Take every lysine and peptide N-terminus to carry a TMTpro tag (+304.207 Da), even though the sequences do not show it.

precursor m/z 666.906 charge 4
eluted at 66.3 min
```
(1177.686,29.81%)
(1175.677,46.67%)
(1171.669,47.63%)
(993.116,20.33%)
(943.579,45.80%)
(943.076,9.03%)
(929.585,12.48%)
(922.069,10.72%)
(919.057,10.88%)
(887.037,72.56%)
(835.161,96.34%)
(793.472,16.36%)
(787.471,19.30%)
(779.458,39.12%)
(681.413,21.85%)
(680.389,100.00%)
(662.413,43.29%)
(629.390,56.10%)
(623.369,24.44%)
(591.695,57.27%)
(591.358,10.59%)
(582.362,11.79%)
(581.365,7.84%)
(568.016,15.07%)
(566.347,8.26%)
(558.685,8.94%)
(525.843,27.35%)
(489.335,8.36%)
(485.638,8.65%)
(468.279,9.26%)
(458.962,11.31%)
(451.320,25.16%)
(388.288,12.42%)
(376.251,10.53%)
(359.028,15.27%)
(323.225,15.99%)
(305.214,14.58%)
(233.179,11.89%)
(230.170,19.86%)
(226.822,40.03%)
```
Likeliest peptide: ALKEPARPMVAIVGGS(fo)K (fairly confident)
Modifications: formylation on S16 | Molecular formula: C101[13C]21H209N25[15N]6O31S | Bond coverage: 11 of 16 | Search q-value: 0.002 | Neutral mass: 2663.595 Da
Matched peaks: intact tag = 305.214 | b(1) = 376.251 | y(1) = 451.320 | b(7)+++ = 458.962 | b(2) = 489.335 | b(4)++ = 525.843 | y(2) = 566.347 | b(10)+++ = 568.016 | b(11)+++ = 591.695 | y(3) = 623.369 | b(12)+++ = 629.390 | b(13)+++ = 662.413 | y(4) = 680.389 | b(14)+++ = 681.413 | y(5) = 779.458 | b(9)-NH3++ = 793.472 | b(11)++ = 887.037 | b(12)++ = 943.579 | b(13)++ = 993.116 | y(9)-H2O = 1175.677

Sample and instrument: Protease used: trypsin. Run on Orbitrap Fusion Lumos.